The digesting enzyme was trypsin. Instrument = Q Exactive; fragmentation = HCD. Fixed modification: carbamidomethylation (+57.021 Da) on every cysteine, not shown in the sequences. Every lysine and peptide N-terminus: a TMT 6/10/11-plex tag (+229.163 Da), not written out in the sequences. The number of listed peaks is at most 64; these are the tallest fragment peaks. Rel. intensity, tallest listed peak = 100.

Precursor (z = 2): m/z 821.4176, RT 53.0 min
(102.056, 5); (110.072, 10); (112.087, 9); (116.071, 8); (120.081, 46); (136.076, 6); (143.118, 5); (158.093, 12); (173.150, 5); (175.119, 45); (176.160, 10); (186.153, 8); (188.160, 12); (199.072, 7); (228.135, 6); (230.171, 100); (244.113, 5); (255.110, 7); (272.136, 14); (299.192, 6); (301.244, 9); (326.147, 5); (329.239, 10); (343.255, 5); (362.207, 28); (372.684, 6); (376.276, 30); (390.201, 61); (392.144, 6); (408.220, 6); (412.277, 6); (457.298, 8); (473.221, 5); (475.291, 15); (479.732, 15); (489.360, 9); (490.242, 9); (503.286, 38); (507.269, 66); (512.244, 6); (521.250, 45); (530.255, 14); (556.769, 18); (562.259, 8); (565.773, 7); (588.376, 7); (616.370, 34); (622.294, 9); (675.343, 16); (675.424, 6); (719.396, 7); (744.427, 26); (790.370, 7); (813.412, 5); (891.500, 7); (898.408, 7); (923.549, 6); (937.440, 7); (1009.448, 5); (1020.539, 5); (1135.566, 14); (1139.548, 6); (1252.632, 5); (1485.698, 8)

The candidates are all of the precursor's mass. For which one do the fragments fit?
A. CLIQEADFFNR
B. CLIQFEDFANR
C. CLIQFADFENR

The answer is B. The counts of b and y ions that match are 8 for A, 13 for B and 9 for C.

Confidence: 0.99
Matched peaks: 230.171 [cleaved tag], 507.269 [y4], 390.201 [b1], 120.081 [immonium F], 175.119 [y1], 503.286 [b2], 616.370 [b3], 362.207 [a1], 744.427 [b4], 475.291 [a2], 1135.566 [b7], 272.136 [y2-NH3], 158.093 [y1-NH3], 112.087 [immonium R-NH3], 622.294 [y5], 490.242 [y4-NH3], 588.376 [a3], 891.500 [b5], 898.408 [y7], 1139.548 [y9], 392.144 [internal FED], 1252.632 [y10], 102.056 [immonium E], 1020.539 [b6]